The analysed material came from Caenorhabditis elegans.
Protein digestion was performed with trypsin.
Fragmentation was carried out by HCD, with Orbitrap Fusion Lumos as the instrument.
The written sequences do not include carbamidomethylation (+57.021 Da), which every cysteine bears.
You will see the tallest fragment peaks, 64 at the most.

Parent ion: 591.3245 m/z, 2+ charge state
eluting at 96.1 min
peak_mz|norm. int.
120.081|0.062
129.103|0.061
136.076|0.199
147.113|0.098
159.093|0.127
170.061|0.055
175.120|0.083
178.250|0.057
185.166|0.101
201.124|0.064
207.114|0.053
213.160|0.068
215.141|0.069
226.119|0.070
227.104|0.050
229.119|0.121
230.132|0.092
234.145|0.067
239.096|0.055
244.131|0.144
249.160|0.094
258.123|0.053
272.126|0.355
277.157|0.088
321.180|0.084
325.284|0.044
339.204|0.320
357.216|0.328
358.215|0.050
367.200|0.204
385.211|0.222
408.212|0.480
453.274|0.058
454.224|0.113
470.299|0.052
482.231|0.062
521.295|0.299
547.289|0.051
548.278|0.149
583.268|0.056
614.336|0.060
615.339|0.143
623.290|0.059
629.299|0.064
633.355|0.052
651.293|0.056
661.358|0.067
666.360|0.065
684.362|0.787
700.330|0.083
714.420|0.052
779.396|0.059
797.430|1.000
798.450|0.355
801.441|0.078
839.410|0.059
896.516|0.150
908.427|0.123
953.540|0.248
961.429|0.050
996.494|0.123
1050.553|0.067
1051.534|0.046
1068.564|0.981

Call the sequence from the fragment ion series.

The 2+ precursor ion, m/z 591.3245, has neutral mass 1180.634 Da.

y ions in order from the C-terminus, measured from water plus a proton (19.018):
y1 147.113: +128.095 = K
y2 234.145: +87.032 = S
y3 321.180: +87.035 = S
y4 408.212: +87.032 = S
y5 521.295: +113.083 = L/I
y6 684.362: +163.067 = Y
y8 896.516: +212.154 = a gap that fits L/I + V (order open)
y9 953.540: +57.024 = G
y10 1068.564: +115.024 = tentatively D
From: last y ion; to: whole peptide (MH+); difference: 113.08 = L/I

b-ion series, N-terminus onward, starting at 1.007 (a proton):
b2 229.119: +228.112 = a gap that fits D + L/I, or E + V, or M + P (order open)
b(n) 385.211: +156.092 = a gap that fits R, or G + V (order open)
b(n) 661.358: +276.147 = a gap that fits L/I + Y (order open)

Between the cleavages of b 385.211 and y 896.516, by the precursor mass: 99.08 = V
Between the cleavages of b 385.211 and y 684.362, by the precursor mass: 113.08 = L/I

Reading, N- to C-terminus: L(115.024 Da)GVLYLSSSK (unresolved stretches are given as masses). L is written for L/I.

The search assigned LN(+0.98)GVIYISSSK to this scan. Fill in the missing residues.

115.024 = N(+0.98) (calculated 115.027)
Whole peptide: calculated 1180.634 Da, measured 1180.634.

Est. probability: 99%
Identified fragments: 147.113 y1 +K, 234.145 y2 +S, 321.180 y3 +S, 408.212 y4 +S, 521.295 y5 +I, 684.362 y6 +Y, 896.516 y8 +VI, 953.540 y9 +G, 1068.564 y10 +N(+0.98), 229.119 b2 +LN(+0.98), 385.211 b4 +GV, 661.358 b6 +IY, 129.103 y1-H2O, 1050.553 y10-H2O, 1051.534 y10-NH3, 367.200 b4-H2O, 201.124 a2, 357.216 a4, 185.166 int(VI-CO), 213.160 int(VI), 249.160 int(IY-CO), 272.126 int(N(+0.98)GV), 277.157 int(IY), 136.076 immonium Y